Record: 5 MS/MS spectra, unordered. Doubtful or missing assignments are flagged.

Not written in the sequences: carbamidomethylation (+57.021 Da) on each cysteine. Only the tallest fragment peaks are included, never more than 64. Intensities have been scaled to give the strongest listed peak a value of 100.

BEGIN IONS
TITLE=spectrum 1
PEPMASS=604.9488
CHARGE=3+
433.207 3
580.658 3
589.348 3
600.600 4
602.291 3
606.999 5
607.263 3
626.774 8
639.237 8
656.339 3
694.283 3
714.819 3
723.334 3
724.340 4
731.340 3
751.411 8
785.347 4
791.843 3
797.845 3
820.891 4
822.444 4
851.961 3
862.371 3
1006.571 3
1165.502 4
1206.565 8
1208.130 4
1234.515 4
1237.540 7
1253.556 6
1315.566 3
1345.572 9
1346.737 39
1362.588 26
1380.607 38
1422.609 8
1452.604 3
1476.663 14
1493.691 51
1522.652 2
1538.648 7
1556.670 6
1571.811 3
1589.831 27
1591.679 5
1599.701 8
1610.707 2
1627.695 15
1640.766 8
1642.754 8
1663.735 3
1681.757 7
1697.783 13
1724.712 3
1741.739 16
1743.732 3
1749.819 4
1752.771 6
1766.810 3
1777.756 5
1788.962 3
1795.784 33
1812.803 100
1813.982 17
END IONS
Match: no confident match

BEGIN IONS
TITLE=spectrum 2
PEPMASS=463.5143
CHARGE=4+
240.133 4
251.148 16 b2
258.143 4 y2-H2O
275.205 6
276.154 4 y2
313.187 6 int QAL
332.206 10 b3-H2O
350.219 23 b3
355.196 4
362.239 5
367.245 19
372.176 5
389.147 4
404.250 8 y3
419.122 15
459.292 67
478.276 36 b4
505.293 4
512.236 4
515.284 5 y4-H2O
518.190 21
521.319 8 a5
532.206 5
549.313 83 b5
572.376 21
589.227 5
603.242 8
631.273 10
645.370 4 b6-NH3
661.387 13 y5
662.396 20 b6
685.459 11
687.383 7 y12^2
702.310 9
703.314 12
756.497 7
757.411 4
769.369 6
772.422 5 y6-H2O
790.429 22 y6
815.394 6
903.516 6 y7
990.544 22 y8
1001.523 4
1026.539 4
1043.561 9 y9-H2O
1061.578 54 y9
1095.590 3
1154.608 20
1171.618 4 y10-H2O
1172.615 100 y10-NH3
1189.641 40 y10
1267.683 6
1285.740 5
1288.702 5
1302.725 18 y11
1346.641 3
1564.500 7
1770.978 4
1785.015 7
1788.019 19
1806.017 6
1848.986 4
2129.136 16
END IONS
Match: HLVQALQASLEKEKEK (secure, 99%)
Modified residues: none; Precursor mass error: +1.0 ppm; Bond coverage: 12 of 15

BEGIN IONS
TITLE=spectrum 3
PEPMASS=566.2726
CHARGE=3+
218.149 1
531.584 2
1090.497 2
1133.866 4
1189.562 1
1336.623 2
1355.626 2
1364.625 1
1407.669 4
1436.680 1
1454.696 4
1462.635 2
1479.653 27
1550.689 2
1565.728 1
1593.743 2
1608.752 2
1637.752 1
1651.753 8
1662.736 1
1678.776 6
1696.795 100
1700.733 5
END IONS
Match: no peptide assigned

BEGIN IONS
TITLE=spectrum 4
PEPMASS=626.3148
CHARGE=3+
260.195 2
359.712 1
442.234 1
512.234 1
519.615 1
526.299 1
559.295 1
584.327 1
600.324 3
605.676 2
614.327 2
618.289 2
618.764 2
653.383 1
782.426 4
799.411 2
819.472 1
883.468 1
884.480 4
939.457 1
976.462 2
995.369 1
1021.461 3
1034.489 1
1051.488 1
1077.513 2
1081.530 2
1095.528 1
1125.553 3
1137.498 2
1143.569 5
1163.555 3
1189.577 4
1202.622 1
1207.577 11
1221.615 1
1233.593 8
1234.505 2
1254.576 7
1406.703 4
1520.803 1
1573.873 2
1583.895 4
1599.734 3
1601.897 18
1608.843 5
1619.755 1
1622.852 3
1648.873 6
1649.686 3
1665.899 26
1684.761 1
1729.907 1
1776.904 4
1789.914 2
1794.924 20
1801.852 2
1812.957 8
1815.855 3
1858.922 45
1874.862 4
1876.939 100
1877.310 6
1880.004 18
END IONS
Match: no reliable match

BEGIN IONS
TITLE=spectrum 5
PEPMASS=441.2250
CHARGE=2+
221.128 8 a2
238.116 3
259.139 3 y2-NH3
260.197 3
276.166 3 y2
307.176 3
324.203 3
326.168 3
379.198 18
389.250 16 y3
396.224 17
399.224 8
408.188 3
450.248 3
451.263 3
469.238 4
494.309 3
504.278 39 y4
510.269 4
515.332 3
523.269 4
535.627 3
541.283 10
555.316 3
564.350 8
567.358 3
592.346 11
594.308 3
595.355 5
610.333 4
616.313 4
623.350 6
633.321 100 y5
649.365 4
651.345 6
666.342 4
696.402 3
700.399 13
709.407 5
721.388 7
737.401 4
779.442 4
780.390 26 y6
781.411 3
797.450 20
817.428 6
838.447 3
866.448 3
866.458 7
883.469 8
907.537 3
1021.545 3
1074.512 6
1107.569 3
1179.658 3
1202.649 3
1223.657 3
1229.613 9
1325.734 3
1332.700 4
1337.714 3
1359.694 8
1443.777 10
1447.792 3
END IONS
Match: TFEDITR (probable, 95%)
Modified residues: none; Precursor mass error: +7.3 ppm; Bond coverage: 5 of 6

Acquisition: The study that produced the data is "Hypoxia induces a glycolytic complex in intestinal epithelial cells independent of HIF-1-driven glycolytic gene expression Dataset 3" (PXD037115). Material from Homo sapiens was analysed. The study asks how hypoxia promotes glycolysis beyond HIF-1-driven transcription of glycolytic enzymes. Rate-limiting glycolytic enzymes were immunoprecipitated from Caco-2 intestinal epithelial cells kept in normoxia or hypoxia (1% O2), and their interactomes were analysed by mass spectrometry. Proteins were proteolysed with trypsin. Instrument used: Q Exactive. Peaks come from MaxQuant's processed lists, in which most multiply charged fragments are given as 1+.